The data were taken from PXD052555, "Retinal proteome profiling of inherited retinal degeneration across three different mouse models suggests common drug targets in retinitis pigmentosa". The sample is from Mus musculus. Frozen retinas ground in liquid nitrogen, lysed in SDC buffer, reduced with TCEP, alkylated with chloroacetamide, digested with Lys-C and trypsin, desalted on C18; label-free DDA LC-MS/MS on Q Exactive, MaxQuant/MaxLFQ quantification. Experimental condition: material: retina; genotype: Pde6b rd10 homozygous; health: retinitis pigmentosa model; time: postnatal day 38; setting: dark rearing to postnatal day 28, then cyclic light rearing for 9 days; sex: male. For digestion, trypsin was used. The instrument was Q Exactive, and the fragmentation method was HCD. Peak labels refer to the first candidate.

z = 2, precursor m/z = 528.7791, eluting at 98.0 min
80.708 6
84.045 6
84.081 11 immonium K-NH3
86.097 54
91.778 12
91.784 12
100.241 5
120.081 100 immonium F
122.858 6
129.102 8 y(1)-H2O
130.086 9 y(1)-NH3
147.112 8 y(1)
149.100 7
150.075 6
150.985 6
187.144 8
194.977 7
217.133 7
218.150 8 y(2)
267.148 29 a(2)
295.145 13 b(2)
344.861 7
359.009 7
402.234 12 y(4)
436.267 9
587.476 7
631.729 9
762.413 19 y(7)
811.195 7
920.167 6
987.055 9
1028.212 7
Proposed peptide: FFVNFPSAK, probability 99%
Modifications: none
Formula: C53H73N11O12
Monoisotopic mass: 1055.5440 Da
Precursor neutral mass: 1055.544 Da
Stretches of unproven order: V3-F5, P6-S7